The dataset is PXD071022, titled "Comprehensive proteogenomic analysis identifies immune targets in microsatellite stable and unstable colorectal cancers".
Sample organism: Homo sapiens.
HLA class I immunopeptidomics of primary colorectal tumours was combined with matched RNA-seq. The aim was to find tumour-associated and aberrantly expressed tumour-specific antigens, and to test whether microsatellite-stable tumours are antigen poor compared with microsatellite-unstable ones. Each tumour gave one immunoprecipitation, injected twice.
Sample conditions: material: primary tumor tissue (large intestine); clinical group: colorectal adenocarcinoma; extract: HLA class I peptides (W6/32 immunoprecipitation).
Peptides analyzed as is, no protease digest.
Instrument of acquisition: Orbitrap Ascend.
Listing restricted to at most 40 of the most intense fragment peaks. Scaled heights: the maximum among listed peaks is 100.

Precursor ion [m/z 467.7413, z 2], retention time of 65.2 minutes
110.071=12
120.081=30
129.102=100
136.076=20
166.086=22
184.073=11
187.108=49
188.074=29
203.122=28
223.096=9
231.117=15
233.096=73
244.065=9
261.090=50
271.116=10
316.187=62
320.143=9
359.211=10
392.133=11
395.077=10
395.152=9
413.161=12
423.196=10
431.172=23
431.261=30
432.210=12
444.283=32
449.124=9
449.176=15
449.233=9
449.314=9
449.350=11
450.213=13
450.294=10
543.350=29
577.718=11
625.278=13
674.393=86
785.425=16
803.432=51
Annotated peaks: 316.187 [y3 +PSL], 444.283 [y4 +K], 543.350 [y5 +V], 674.393 [y6 +M], 803.432 [y7 +E], 261.090 [b2 +ME], 392.133 [b3 +M], 785.425 [y7-H2O], 233.096 [a2], 203.122 [internal-MV-CO], 231.117 [internal-MV], 359.211 [internal-MVK]
Call: MEMVKPSL
P(correct): 99%
Mods: none
Chemical formula: C40H71N9O12S2
Error: +1.8 ppm
Bonds covered: 5 of 7
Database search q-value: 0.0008
From protein: DNA-directed RNA polymerase II subunit RPB2 (POLR2B, P30876)
Organism: Homo sapiens
Observed mass: 933.468 Da
Stretches of unproven order: P6-L8